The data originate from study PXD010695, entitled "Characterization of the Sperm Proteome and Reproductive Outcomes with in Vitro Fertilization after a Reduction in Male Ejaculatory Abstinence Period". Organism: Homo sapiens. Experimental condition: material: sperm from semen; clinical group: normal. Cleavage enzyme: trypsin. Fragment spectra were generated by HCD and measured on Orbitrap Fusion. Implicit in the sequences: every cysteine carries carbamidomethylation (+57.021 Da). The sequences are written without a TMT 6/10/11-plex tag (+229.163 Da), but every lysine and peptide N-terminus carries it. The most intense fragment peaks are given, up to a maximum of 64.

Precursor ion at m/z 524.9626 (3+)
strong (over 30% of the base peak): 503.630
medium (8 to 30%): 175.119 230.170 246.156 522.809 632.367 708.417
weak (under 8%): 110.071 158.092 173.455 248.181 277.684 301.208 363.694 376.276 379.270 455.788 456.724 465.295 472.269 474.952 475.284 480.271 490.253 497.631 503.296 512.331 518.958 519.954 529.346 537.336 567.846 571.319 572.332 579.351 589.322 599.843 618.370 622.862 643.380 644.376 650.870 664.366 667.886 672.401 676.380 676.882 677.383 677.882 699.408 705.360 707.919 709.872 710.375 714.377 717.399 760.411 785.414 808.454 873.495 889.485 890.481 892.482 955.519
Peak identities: 158.092 y1-NH3, 175.119 y1, 230.170 tag ion, 246.156 y2, 277.684 b3²⁺, 301.208 b1, 503.630 precursor-CH4SO³⁺, 518.958 precursor-H2O³⁺, 537.336 b3-NH3, 571.319 y5-CH4SO, 599.843 b9²⁺, 664.366 b10²⁺, 808.454 b6-NH3, 955.519 y9-CH4SO
Putative IDs:
1) APRPSSILM(+15.99)EAR [90%]
Modified residues: oxidation on M9
Precursor mass error: +0.2 ppm
Intensity explained: 44%
Species: Homo sapiens
Neutral mass: 1571.866 Da